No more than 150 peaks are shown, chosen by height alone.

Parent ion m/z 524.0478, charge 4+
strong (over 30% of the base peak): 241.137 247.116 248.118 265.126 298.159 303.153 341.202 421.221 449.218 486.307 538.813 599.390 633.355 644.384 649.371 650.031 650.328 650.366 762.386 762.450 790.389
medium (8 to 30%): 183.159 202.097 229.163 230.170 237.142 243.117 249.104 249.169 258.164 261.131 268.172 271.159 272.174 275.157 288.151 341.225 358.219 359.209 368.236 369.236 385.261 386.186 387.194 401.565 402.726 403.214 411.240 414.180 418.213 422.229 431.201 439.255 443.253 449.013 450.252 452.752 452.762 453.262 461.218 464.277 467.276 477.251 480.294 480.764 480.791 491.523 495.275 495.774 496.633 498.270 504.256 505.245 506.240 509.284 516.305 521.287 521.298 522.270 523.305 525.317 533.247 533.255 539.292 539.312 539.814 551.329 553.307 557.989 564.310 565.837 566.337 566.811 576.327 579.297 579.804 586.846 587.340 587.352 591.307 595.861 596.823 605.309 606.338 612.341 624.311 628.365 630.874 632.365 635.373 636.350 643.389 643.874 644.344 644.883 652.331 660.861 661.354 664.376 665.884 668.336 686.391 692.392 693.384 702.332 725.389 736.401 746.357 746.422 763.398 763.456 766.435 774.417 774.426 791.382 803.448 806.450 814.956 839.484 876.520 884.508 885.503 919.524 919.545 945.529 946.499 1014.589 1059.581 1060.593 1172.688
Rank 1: EYRTTRPIGTRYLTRPL
Reliability: fairly high, 90%
Runners-up: -
PTMs: none | Molecular formula: C93H153N29O26 | Backbone bonds with an ion: 7 of 16 | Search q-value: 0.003 | Measured neutral mass: 2092.162 Da | Specificity: one end was not made by the enzyme | Residues the ladder does not order: E1-R3, T4-R6, P7-I8, G9-R11, R15-L17
Peak annotations:
- y3-NH3, 368.236
- y3, 385.261
- a3, 421.221
- b3-H2O, 431.201
- b3, 449.218
- y4, 486.307
- b8 2+, 509.284
- b4-NH3, 533.247
- y9 2+, 538.813
- y9 2+ 13C, 539.312
- y9 2+ 13C2, 539.814
- b10-H2O 2+, 579.297
- b10-H2O 2+ 13C, 579.804
- y10-NH3 2+, 586.846
- y10-NH3 2+ 13C, 587.352
- y5, 599.390
- y11-NH3 2+, 635.373
- y11 2+, 643.874
- y6, 762.450
- y6 13C, 763.456
- b6-NH3, 790.389
- y9-NH3, 1059.581
- y9-NH3 13C, 1060.593
- y10-NH3, 1172.688

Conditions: Sample conditions: organism: adeno-associated virus (recombinant vector); strain: AAV serotype 5; material: purified recombinant AAV vector preparation. Digestion enzyme: Asp-N. Analysis was carried out on timsTOF fleX MALDI-2.